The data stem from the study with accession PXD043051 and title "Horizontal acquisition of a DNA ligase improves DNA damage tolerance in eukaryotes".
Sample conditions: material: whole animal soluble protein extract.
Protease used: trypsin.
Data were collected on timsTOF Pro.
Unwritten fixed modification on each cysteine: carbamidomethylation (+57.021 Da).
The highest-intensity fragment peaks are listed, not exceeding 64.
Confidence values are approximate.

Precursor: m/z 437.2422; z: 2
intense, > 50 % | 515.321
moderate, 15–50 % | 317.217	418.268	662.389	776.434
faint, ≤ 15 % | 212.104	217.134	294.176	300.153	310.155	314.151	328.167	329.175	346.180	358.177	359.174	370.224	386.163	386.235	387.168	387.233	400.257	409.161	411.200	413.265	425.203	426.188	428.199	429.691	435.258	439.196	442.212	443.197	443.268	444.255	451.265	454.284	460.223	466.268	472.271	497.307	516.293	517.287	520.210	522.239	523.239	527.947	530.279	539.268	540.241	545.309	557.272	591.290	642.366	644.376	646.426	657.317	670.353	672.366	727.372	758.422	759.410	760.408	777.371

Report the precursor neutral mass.
Neutral mass: 872.470 Da; formula: (m/z − 1.00728) × 2.

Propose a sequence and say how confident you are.
#1 PNFPTLGK, probability 0.99

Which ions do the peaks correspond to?
515.321 y(5), 662.389 y(6), 776.434 y(7), 418.268 y(4), 317.217 y(3), 359.174 b(3), 497.307 y(5)-H2O, 642.366 a(6), 400.257 y(4)-H2O, 759.410 y(7)-NH3, 644.376 y(6)-H2O, 557.272 b(5), 212.104 b(2), 540.241 b(5)-NH3, 539.268 b(5)-H2O, 727.372 b(7), 460.223 int(NFPT), 670.353 b(6), 439.196 b(4)-NH3, 758.422 y(7)-H2O

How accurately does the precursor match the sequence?
Since the calculated m/z is 437.2451, the error works out to -6.6 ppm.